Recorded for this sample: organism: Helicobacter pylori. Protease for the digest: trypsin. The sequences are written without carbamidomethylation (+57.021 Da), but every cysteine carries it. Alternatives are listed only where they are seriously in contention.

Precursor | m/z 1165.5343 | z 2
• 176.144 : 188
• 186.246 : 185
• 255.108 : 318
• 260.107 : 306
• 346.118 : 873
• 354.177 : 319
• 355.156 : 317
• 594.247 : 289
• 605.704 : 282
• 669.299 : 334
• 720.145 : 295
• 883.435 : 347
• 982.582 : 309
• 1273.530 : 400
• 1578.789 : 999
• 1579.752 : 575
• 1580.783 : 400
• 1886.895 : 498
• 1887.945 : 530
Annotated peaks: [(669.299, "y5"), (883.435, "y7"), (1578.789, "y13"), (346.118, "b3")]
Top candidate: GQCVFCPEQDLLTLACYQK - tentative or GQCVFCPEQDILTLACYQK - speculative